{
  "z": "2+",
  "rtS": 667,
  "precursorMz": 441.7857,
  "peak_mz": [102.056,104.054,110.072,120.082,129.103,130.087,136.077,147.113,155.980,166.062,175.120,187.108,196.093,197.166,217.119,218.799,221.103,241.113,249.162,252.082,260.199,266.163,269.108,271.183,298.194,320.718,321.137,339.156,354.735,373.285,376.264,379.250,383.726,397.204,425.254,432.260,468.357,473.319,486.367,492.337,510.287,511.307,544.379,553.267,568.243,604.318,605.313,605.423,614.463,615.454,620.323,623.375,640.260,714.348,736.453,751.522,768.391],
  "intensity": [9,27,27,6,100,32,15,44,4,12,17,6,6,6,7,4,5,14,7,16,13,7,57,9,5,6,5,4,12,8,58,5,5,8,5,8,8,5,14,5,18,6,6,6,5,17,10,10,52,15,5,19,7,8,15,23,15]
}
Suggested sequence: MHKLLLK - secure
Modifications: none | Formula: C41H75N11O8S | Calculated mass: 881.5521 Da | Precursor mass error: +5.4 ppm | Bond coverage: 6 of 6 | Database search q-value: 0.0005 | Source protein: Dihydroorotase (pyrC, A0A1M6BSX6) | Residues: 1-7 | Neutral mass: 881.557 Da
Ions assigned: 104.054 -> imm(M); 110.072 -> imm(H); 129.103 -> y1-H2O; 130.087 -> y1-NH3; 147.113 -> y1; 241.113 -> a2; 260.199 -> y2; 266.163 -> int HK; 269.108 -> b2; 373.285 -> y3; 376.264 -> y6²⁺; 379.250 -> int HKL; 397.204 -> b3; 468.357 -> y4-H2O; 486.367 -> y4; 510.287 -> b4; 614.463 -> y5; 623.375 -> b5; 736.453 -> b6; 751.522 -> y6

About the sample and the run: Sample: Desulfofundulus sp. TPOSR. Digestion was done with trypsin. Spectra were acquired by HCD fragmentation; the instrument was Orbitrap Exploris 480.